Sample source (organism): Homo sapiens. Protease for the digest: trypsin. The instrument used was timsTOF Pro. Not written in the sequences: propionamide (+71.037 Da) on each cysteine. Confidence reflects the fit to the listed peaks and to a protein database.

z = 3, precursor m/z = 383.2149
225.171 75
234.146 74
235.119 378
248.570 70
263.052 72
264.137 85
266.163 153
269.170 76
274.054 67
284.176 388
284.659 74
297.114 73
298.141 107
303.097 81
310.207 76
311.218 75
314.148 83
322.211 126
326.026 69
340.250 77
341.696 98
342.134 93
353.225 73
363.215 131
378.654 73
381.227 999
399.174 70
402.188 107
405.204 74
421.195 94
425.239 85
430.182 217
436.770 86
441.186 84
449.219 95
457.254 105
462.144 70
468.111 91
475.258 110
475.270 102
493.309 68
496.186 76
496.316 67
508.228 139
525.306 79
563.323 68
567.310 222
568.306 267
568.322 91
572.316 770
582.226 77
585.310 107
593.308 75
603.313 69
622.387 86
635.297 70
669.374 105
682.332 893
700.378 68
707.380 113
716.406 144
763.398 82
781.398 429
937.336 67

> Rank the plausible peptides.
1) GPLVVDWPHK (confidence 99%)

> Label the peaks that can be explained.
y3 381.227
y5 682.332
y6 781.398
y2 284.176
y4 567.310
y2-H2O 266.163
y3-H2O 363.215
y6-H2O 763.398
b6-H2O 563.323

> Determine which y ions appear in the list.
y2, y3, y4, y5 and y6.

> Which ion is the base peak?
m/z 381.227 is labelled y3, which refers to the last 3 residues (PHK), charge 1+.